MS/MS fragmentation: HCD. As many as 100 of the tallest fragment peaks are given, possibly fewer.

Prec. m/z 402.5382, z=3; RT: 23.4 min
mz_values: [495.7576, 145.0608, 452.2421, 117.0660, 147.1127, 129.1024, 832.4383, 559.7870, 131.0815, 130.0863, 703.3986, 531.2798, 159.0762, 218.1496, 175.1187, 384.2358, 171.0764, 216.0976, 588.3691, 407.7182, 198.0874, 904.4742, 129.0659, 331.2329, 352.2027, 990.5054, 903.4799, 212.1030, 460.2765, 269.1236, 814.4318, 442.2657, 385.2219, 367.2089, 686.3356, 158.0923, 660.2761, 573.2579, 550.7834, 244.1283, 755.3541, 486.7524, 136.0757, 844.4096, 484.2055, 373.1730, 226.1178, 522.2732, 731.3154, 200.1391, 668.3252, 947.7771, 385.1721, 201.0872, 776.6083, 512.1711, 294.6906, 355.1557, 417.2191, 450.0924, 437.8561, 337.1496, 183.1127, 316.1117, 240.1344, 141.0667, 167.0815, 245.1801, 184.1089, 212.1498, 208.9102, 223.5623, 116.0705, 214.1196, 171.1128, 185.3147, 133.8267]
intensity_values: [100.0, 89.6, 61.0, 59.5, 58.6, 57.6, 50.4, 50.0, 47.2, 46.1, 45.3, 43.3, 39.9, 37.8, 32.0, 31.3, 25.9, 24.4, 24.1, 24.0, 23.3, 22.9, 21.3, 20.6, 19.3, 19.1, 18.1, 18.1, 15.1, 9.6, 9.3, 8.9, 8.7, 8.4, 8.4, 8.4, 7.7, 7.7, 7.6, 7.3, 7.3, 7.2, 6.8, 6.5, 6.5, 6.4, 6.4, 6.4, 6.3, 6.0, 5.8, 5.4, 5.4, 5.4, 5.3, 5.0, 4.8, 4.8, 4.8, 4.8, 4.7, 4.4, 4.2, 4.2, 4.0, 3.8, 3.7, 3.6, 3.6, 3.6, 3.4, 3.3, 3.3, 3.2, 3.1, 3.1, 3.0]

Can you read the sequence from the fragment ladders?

Taking the precursor at m/z 402.5382 with its charge of 3+, we get a neutral mass of 1204.593 Da.

Starting from water plus a proton (19.018), the y series reads from the C-terminus:
y1 147.1127: +128.0949 = K
y2 218.1496: +71.0369 = A
y3 331.2329: +113.0833 = L/I
y4 460.2765: +129.0436 = E
y5 588.3691: +128.0926 = K
y6 703.3986: +115.0295 = D
y7 832.4383: +129.0397 = E
y8 903.4799: +71.0416 = A
y9 990.5054: +87.0255 = S
Taking the last y ion from MH+ leaves 215.09 = tentatively N + T, or Q + S, order unknown

b series, N-terminal end first, starting from the mass of a proton (1.007):
b2 145.0608: +144.0535 = tentatively G + S, order unknown
b3 216.0976: +71.0368 = A

Together the steps give <144.0535>ASAEDKELAK, with each open stretch written as its mass. L stands for leucine or isoleucine, which have the same mass.

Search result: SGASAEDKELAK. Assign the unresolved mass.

SG weighs 144.053, for the gap of 144.0535.
Total: 1204.594 Da calculated, 1204.593 Da from the precursor.

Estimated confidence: confident, 99%
Peak labels: 117.0660 -> a2, 129.0659 -> internal GA, 129.1024 -> y1-H2O, 130.0863 -> y1-NH3, 131.0815 -> internal AS-CO, 141.0667 -> internal AS-H2O, 145.0608 -> b2, 147.1127 -> y1, 159.0762 -> internal AS, 198.0874 -> b3-H2O, 200.1391 -> y2-H2O, 201.0872 -> internal AE, 216.0976 -> b3, 218.1496 -> y2, 244.1283 -> internal DK, 294.6906 -> y5(2+), 316.1117 -> internal AED, 331.2329 -> y3, 352.2027 -> y6(2+), 373.1730 -> internal EDK, 407.7182 -> y7-H2O(2+), 442.2657 -> y4-H2O, 452.2421 -> y8(2+), 460.2765 -> y4, 486.7524 -> y9-H2O(2+), 495.7576 -> y9(2+), 522.2732 -> y10-H2O(2+), 531.2798 -> y10(2+), 550.7834 -> y11-H2O(2+), 559.7870 -> y11(2+), 588.3691 -> y5, 703.3986 -> y6, 814.4318 -> y7-H2O, 832.4383 -> y7, 903.4799 -> y8, 990.5054 -> y9